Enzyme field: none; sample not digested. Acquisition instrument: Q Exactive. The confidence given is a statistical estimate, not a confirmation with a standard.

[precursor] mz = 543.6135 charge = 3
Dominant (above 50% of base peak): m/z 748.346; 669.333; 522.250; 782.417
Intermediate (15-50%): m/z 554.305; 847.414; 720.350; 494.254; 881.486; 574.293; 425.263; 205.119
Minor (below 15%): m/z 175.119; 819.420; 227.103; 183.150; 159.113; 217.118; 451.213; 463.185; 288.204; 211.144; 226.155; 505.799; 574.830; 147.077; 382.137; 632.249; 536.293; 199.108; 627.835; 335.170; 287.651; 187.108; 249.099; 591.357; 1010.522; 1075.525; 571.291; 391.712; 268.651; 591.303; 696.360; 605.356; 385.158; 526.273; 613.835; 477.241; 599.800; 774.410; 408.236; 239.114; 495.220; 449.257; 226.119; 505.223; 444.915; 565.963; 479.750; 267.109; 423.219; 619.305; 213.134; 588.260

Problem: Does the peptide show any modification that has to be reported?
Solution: Negative.

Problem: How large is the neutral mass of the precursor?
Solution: In daltons, 1627.819, from (m/z − 1.00728) × 3.

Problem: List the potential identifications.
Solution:
1) RYMAPEVLDEHIR (99%)

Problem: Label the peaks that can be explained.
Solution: b6 = 748.346, y5 = 669.333, b4 = 522.250, y6 = 782.417, y4 = 554.305, b7 = 847.414, a6 = 720.350, a4 = 494.254, y7 = 881.486, y3 = 425.263, y1 = 175.119, a7 = 819.420, internal PE = 227.103, b3 = 451.213, y2 = 288.204, internal DEH = 382.137, y4-H2O = 536.293, internal PE-CO = 199.108, y5(2+) = 335.170, internal EH-H2O = 249.099, y8 = 1010.522, b9 = 1075.525, y6(2+) = 391.712, y4-H2O(2+) = 268.651, y3-NH3 = 408.236, internal EH-CO = 239.114, internal LDEH = 495.220, b4-NH3 = 505.223, internal EH = 267.109, a3 = 423.219, b5 = 619.305, y3(2+) = 213.134

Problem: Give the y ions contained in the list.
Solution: y1, y2, y3, y4, y5, y6, y7 and y8.

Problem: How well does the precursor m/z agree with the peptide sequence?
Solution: Compared with the calculated m/z (543.6120), the error amounts to +2.8 ppm.

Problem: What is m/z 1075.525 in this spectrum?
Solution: The signal at m/z 1075.525 corresponds to b9, namely the first 9 residues (RYMAPEVLD), charge 1+.

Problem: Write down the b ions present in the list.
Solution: b3, b4, b5, b6, b7 and b9.